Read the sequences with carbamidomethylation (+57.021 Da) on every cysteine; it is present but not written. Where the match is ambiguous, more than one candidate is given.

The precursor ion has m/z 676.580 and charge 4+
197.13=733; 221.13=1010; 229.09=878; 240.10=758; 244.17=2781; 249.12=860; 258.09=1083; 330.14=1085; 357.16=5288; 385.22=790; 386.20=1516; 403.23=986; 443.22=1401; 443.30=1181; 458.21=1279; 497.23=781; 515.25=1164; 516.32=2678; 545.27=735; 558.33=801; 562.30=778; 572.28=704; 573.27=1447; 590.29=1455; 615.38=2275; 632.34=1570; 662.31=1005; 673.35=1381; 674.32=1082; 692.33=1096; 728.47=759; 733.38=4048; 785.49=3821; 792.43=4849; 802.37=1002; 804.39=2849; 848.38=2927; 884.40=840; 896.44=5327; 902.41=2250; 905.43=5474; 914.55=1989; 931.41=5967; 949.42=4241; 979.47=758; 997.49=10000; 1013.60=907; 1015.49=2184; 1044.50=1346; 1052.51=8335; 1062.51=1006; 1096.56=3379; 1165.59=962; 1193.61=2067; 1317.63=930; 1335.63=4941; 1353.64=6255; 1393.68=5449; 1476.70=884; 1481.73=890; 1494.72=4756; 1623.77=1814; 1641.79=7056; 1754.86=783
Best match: [+42.0106]-SQKEFADTIFTGGNIFTMDDAKPK
Match probability: 0.95
Competing matches: none
Chemical formula: C120H183N29O40S | Matched intensity: 45% | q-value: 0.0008 | Measured neutral mass: 2702.291 Da
Peak assignments:
| m/z | ion |
|---|---|
| 229.09 | int GGN |
| 240.10 | b2-H2O |
| 244.17 | y2 |
| 249.12 | b4-H2O^2+ |
| 330.14 | int TGGN |
| 386.20 | b3 |
| 443.30 | y4 |
| 497.23 | b4-H2O |
| 515.25 | b4 |
| 558.33 | y5 |
| 662.31 | b5 |
| 673.35 | y6 |
| 804.39 | y7 |
| 848.38 | b7 |
| 905.43 | y8 |
| 931.41 | b8-H2O |
| 949.42 | b8 |
| 1044.50 | b9-H2O |
| 1052.51 | y9 |
| 1062.51 | b9 |
| 1165.59 | y10 |
| 1393.68 | y13 |
| 1476.70 | y14-H2O |
| 1494.72 | y14 |
| 1623.77 | y15-H2O |
| 1641.79 | y15 |
| 1754.86 | y16 |

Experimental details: This sample is of Nematostella vectensis origin. Protease: trypsin. Instrument of acquisition: Q Exactive. Where isotope peaks gave a fragment's charge, it was converted to its singly charged m/z.